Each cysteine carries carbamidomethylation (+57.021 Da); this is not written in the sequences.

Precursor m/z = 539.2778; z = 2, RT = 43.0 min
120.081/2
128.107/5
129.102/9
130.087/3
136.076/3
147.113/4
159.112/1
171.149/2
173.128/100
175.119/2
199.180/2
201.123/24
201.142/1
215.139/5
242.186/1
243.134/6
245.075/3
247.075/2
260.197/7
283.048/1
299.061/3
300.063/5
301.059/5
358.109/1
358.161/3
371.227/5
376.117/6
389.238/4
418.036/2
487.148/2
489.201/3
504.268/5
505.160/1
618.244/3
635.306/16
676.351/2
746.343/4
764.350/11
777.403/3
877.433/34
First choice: TVLQ[Deamidated]MDELK [firm]
Elemental formula: C46H80N10O17S | Precursor error: -1.2 ppm | Bond coverage: 7 of 8 | Protein match: Exosome RNA helicase MTR4 (MTREX, P42285) | Order not shown by the fragments: T1-V2
Labelled peaks: y1-H2O+ (129.102), y1-NH3+ (130.087), y1+ (147.113), a2+ (173.128), b2+ (201.123), int. LQ[Deamidated]-CO (215.139), y2-H2O+ (242.186), int. LQ[Deamidated] (243.134), int. DE (245.075), int. MD (247.075), y2+ (260.197), int. DEL (358.161), y3-H2O+ (371.227), int. Q[Deamidated]MD (376.117), y3+ (389.238), int. LQ[Deamidated]MD (489.201), y4+ (504.268), int. Q[Deamidated]MDE (505.160), y5+ (635.306), y6-H2O+ (746.343), y6+ (764.350), y7+ (877.433)

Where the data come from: The origin of the sample is Homo sapiens. The sample was digested using trypsin. Fragmented using HCD.